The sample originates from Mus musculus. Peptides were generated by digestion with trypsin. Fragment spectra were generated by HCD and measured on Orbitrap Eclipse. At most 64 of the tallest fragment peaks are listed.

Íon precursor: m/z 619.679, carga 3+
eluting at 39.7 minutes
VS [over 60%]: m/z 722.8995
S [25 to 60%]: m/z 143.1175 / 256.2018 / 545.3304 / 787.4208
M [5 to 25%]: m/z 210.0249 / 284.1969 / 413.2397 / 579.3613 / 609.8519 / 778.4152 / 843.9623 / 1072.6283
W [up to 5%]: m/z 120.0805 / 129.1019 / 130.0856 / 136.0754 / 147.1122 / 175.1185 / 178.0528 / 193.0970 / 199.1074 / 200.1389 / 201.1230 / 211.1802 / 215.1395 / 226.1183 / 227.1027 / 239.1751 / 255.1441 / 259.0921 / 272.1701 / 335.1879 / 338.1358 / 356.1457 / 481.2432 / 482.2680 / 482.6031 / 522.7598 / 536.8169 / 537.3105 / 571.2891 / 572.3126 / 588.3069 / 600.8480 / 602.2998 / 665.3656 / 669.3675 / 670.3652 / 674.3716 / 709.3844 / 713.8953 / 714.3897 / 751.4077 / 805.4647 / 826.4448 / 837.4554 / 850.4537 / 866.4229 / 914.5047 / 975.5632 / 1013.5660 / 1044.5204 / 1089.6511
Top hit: [Carbamidomethyl]-LLEPEEPGLSRPPLPR (highly likely, 85%)
Modified residues: carbamidomethylation on the N-terminus
Formula: C83H137N23O25
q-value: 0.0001
From protein: Afadin (Afdn, Q9QZQ1)
Taxon: Mus musculus
Neutral mass: 1856.015 Da
Ions assigned:
y13²⁺	722.8995
a2	256.2018
y14²⁺	787.4208
a1	143.1175
y10²⁺	545.3304
y14-H2O²⁺	778.4152
y15²⁺	843.9623
b2	284.1969
y11²⁺	609.8519
y5	579.3613
b3	413.2397
y10-NH3	1072.6283
y13³⁺ M+1	482.6031
y12²⁺	674.3716
internal-EPE	356.1457
internal-EP	227.1027
y1	175.1185
y13-NH3²⁺	714.3897
y13³⁺	482.2680
internal-EP-CO	199.1074
y13-H2O²⁺	713.8953
y10-NH3²⁺	536.8169
y2	272.1701
y2-NH3	255.1441
y10	1089.6511
internal-EPE-H2O	338.1358
y11-H2O²⁺	600.8480
y12-H2O²⁺	665.3656
y7-NH3	805.4647
internal-EE	259.0921
internal-LS	201.1230